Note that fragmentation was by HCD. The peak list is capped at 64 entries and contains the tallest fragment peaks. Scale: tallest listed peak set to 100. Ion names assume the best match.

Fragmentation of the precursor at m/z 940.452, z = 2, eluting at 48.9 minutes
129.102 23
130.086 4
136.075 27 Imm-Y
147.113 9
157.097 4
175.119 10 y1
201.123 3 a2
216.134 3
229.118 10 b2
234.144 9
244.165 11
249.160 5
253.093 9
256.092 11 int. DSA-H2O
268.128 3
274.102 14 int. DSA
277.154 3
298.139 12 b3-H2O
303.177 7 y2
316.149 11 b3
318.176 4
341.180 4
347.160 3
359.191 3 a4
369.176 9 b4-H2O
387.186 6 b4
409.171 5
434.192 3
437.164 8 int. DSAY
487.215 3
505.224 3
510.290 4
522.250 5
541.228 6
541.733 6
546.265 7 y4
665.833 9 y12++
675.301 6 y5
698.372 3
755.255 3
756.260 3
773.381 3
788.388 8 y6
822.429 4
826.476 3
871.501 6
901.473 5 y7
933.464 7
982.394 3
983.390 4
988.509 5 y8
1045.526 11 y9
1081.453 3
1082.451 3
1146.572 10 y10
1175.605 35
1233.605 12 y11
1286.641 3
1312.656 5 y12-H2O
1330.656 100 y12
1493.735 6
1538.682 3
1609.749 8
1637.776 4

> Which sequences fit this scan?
{"IDSAYPSTGSILENEQR": "almost certain"}

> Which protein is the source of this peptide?
Ras-specific guanine nucleotide-releasing factor RalGPS2 (RALGPS2, Q86X27), residues 212 to 228.

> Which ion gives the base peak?
m/z 1330.656: y12, the last 12 residues (PSTGSILENEQR), charge 1+.

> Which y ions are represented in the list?
y1, y2, y4, y5, y6, y7, y8, y9, y10, y11 and y12.

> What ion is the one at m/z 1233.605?
The identity of the m/z 1233.605 peak is y11: the last 11 residues (STGSILENEQR), charge 1+.